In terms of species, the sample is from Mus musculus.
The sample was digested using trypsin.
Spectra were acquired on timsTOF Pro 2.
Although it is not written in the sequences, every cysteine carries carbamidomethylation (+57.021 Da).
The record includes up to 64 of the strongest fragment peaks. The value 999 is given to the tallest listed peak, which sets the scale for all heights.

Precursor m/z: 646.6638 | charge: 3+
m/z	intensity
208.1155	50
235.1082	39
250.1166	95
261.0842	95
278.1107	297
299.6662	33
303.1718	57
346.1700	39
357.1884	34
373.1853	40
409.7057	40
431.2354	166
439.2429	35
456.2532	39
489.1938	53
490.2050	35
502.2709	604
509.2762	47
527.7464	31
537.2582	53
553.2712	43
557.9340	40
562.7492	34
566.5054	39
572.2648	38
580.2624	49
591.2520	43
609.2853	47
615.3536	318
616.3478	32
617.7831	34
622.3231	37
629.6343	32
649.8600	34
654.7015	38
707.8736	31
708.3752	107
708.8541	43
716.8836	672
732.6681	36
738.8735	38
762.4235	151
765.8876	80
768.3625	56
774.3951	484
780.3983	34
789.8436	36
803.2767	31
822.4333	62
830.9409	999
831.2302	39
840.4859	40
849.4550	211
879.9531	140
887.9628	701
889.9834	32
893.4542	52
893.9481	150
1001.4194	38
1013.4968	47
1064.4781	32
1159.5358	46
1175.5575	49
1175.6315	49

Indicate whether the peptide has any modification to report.
None.

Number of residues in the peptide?
17 residues.

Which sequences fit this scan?
YNLDTRPTQSFLAQAGR
Assignment confidence: 99%
Runners-up: none found

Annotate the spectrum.
SF internal at 235.1082; a2 at 250.1166; b2-NH3 at 261.0842; b2 at 278.1107; y6-NH3++ at 299.6662; y3 at 303.1718; b3-H2O at 373.1853; y4 at 431.2354; TRPT internal at 456.2532; b4-NH3 at 489.1938; y5 at 502.2709; b10-NH3++ at 580.2624; y6 at 615.3536; y13-H2O++ at 707.8736; y13-NH3++ at 708.3752; y13++ at 716.8836; y7 at 762.4235; y14-NH3++ at 765.8876; y14++ at 774.3951; y15-NH3++ at 822.4333; y15++ at 830.9409; y8 at 849.4550; y16++ at 887.9628; b10-NH3 at 1159.5358

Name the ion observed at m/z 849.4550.
Peak m/z 849.4550 -> y8: the last 8 residues (SFLAQAGR), charge 1+.

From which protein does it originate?
Integrin alpha-L (Itgal, P24063), residues 24 to 40.